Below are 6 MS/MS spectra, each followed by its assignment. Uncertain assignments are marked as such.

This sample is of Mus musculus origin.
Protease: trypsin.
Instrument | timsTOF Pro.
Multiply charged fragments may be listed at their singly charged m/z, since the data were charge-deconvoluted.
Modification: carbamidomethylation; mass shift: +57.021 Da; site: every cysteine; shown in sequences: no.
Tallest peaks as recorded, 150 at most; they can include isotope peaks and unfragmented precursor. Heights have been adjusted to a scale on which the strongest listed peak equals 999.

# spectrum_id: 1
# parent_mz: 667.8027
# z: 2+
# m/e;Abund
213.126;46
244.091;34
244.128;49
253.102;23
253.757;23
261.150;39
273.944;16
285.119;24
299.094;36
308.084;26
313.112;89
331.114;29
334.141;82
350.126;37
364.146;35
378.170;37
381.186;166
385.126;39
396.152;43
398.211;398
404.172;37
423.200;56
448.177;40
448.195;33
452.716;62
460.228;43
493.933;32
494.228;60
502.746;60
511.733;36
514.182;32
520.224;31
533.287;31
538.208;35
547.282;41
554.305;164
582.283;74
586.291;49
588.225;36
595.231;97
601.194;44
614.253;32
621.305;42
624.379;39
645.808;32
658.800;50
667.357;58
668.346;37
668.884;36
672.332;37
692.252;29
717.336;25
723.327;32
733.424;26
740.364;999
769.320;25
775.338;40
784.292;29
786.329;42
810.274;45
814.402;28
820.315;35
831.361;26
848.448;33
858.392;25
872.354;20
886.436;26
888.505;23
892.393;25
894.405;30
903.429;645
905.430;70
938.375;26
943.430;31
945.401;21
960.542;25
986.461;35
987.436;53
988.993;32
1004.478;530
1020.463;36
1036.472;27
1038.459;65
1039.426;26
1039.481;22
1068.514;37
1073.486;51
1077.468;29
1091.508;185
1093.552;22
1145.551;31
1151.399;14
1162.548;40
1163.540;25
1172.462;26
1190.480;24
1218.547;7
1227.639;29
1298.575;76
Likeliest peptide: GDASTYADGVHNK [99%]
Precursor error: +0.7 ppm
Backbone bonds with an ion: 8 of 12
Protein: Apolipoprotein A-IV (Apoa4, P06728)
Labelled peaks: 740.36 y7 | 903.43 y8 | 1004.48 y9 | 398.21 y3 | 1091.51 y10 | 381.19 y3-17 | 554.31 y5 | 595.23 b6 | 313.11 b4-18 | 502.75 y9^2 | 494.23 y9-17^2 | 987.44 y9-17 | 1073.49 y10-18 | 658.80 p-18^2 | 244.13 y2-17 | 1162.55 y11 | 261.15 y2 | 820.32 b9-18 | 986.46 y9-18 | 244.09 b3 | 723.33 y7-17

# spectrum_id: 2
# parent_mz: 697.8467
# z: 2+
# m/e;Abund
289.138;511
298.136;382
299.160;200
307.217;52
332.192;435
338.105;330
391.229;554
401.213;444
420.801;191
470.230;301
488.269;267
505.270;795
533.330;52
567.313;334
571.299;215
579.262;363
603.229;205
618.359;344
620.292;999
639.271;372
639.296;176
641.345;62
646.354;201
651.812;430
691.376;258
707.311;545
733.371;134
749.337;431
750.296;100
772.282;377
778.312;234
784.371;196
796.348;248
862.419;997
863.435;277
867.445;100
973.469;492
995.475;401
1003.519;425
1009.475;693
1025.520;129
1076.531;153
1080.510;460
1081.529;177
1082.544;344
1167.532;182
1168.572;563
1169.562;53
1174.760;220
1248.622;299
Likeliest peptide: VQSAFIEDDKSR [90%]
Precursor error: -3.5 ppm
Backbone bonds with an ion: 7 of 11
Protein: Epididymis-specific alpha-mannosidase (Man2b2, O54782)
Labelled peaks: 620.29 y5 | 862.42 y7 | 505.27 y4 | 1009.48 y8 | 1080.51 y9 | 332.19 AFI internal | 749.34 y6 | 298.14 b3-17 | 618.36 a6 | 646.35 b6 | 1167.53 y10 | 639.30 y11-18^2

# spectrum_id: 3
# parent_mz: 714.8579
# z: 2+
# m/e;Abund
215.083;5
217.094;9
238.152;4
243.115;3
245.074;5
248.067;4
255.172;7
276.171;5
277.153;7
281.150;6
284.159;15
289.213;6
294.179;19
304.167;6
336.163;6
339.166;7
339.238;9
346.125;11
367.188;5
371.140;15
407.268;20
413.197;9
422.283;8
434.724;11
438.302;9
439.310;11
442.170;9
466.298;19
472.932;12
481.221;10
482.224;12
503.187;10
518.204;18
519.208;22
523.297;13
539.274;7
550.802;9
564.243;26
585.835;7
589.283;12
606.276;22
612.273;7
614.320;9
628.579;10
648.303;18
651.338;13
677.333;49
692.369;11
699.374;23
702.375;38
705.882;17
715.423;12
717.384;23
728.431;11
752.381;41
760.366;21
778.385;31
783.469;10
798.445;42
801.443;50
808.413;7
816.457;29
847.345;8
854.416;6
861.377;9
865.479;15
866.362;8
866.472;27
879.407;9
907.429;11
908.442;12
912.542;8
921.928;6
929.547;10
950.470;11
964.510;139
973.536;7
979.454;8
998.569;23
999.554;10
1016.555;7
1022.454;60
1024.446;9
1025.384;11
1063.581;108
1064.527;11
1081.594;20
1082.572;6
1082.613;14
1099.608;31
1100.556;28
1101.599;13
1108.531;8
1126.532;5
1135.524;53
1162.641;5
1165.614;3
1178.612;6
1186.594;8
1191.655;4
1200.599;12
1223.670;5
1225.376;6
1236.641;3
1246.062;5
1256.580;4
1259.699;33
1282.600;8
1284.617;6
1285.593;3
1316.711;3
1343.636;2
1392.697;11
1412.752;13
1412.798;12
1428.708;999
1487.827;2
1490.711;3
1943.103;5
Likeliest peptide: M(+15.99)LSS(-18.01)FLTEDLFK [50%]; M(+15.99)LS(-18.01)SFLTEDLFK [40%]
Protein: Aminopeptidase N (Anpep, P97449)
Labelled peaks (first sequence): 1428.71 p | 1022.45 b9 | 1135.52 b10 | 677.33 b6 | 752.38 y6 | 778.39 b7 | 564.24 b5 | 760.37 b7-18 | 407.27 y3 | 294.18 y2 | 865.48 y7 | 651.34 y5 | 1064.53 y9-17 | 907.43 b8 | 1282.60 b11 | 277.15 y2-17 | 276.17 y2-18 | 243.12 b2-18

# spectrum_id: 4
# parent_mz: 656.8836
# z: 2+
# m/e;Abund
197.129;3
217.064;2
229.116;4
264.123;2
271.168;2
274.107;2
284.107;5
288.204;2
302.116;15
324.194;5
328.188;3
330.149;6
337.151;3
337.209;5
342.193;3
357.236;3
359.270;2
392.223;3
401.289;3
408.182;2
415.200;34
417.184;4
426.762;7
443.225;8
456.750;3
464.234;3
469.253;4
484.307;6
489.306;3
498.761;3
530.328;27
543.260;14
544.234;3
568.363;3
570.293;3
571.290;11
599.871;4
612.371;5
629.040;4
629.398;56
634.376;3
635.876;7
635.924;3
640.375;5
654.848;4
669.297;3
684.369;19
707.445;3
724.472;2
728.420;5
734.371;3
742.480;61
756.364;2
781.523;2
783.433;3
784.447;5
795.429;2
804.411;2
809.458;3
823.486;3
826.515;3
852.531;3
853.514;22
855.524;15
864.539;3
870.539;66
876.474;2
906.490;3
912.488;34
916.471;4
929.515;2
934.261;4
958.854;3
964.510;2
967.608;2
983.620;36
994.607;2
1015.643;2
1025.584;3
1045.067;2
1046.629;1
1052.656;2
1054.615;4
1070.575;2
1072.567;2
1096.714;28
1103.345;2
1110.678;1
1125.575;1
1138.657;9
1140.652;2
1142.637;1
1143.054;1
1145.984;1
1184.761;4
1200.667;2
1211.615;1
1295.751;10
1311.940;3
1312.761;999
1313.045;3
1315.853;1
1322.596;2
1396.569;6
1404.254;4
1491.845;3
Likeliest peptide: M(+15.99)S(-18.01)LLQLVEILR [90%]
Precursor error: -4.4 ppm
Backbone bonds with an ion: 9 of 10
Protein: Unconventional myosin-Ic (Myo1c, Q9WTI7)
Labelled peaks: 1312.76 p | 870.54 y7 | 742.48 y6 | 629.40 y5 | 983.62 y8 | 912.49 b8 | 1096.71 y9 | 530.33 y4 | 853.51 y7-17 | 684.37 b6 | 571.29 b5 | 1138.66 b10 | 330.15 b3 | 612.37 y5-17 | 852.53 y7-18 | 401.29 y3 | 217.06 b2 | 288.20 y2 | 724.47 y6-18

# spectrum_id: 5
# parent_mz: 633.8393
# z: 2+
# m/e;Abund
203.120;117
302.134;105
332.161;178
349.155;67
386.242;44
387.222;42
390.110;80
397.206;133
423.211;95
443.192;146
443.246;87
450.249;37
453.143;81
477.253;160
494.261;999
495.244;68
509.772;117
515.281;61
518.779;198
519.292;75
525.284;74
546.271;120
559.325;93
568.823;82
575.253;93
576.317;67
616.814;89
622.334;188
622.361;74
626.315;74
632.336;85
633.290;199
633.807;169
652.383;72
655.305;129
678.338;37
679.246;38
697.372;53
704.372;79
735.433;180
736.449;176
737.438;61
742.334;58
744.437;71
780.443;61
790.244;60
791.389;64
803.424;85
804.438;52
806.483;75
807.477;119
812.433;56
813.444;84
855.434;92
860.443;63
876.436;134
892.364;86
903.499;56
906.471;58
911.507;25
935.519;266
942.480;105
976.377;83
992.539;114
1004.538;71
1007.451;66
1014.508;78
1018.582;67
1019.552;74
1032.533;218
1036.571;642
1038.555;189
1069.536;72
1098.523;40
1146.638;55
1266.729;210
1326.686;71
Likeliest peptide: MVTEALKPYSK [99%]
Precursor error: -3.9 ppm
Backbone bonds with an ion: 7 of 10
Labelled peaks: 494.26 y4 | 1036.57 y9 | 935.52 y8 | 518.78 y9^2 | 735.43 y6 | 332.16 b3 | 443.19 b4-18 | 397.21 y3 | 203.12 a2 | 509.77 y9-18^2 | 302.13 TEA internal | 559.33 y10-18^2 | 806.48 y7 | 1019.55 y9-17 | 622.36 y5 | 387.22 b7^2

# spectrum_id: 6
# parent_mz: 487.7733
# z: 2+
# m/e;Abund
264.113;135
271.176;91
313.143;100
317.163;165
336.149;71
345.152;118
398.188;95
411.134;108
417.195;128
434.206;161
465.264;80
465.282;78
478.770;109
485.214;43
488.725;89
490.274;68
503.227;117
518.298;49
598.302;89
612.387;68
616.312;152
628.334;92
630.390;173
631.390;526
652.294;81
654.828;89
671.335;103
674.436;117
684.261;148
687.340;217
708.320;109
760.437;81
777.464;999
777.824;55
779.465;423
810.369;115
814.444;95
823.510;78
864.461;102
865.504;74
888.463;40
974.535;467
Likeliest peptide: QS(-18.01)FASLALR [90%]
Precursor error: -2.5 ppm
Backbone bonds with an ion: 5 of 8
Protein: Ankyrin-3 (Ank3, G5E8K5)
Labelled peaks: 777.46 y7 | 974.54 p | 687.34 b7 | 630.39 y6 | 317.16 a3 | 616.31 b6 | 345.15 b3 | 503.23 b5 | 478.77 p-18^2 | 398.19 b4-18 | 271.18 y2-17 | 598.30 b6-18 | 760.44 y7-17 | 612.39 y6-18 | 485.21 b5-18